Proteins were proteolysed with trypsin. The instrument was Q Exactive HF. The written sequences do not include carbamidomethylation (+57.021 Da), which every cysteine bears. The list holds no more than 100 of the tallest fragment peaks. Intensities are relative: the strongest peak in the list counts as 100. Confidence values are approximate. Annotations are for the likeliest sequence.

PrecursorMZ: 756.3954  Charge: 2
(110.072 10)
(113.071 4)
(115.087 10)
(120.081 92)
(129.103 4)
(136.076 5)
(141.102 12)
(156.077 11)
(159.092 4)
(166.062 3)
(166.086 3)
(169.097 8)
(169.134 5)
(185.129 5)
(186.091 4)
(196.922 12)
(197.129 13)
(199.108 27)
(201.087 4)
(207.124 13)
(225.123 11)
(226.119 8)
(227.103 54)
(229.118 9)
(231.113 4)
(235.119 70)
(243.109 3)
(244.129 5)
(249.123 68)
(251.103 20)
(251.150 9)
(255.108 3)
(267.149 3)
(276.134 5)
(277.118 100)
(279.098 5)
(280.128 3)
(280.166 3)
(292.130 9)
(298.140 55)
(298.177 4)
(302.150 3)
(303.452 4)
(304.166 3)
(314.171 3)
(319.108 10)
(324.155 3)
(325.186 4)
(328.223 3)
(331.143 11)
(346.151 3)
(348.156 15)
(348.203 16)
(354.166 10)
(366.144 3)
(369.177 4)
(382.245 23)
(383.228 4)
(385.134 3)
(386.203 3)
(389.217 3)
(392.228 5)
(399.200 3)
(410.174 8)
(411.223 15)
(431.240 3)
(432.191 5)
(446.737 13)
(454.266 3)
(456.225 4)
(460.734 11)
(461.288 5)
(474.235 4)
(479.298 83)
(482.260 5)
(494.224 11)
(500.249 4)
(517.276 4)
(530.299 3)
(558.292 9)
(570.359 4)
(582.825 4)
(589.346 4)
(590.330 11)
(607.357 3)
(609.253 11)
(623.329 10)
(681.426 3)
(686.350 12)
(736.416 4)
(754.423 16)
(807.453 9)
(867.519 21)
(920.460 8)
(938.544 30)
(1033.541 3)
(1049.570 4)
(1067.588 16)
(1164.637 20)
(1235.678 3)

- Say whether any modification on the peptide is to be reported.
  No, there is none to report.

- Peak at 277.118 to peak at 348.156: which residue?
  Between the peaks lies a gap of 71.038, matching alanine (A), for which the residue mass is 71.037.

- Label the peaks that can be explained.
  110.072 -> imm. H; 120.081 -> imm. F; 141.102 -> internal AP-CO; 169.097 -> internal AP; 185.129 -> internal AL; 199.108 -> internal PE-CO; 201.087 -> internal EA; 207.124 -> internal PH-CO; 226.119 -> internal QP; 227.103 -> internal PE; 235.119 -> internal PH; 249.123 -> a2; 251.150 -> internal HL; 276.134 -> internal FQ; 277.118 -> b2; 280.128 -> internal EAP-H2O; 298.140 -> internal EAP; 314.171 -> internal EAL; 348.156 -> b3; 348.203 -> internal PHL; 369.177 -> internal APEA; 382.245 -> y3; 389.217 -> internal LFQ; 411.223 -> internal PEAL; 461.288 -> y4-H2O; 479.298 -> y4; 558.292 -> internal PEALF; 582.825 -> y10 2+; 590.330 -> y5-NH3; 607.357 -> y5; 686.350 -> internal PEALFQ; 754.423 -> y6; 938.544 -> y8; 1049.570 -> y9-H2O; 1067.588 -> y9; 1164.637 -> y10; 1235.678 -> y11

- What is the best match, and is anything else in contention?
  FEAPEALFQPHLI (confidence 99%)

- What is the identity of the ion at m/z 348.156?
  m/z 348.156 represents b3, namely the first 3 residues (FEA), charge 1+.

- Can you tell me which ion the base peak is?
  m/z 277.118 is due to b2, that is, the first 2 residues (FE), charge 1+.

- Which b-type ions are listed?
  b2 and b3.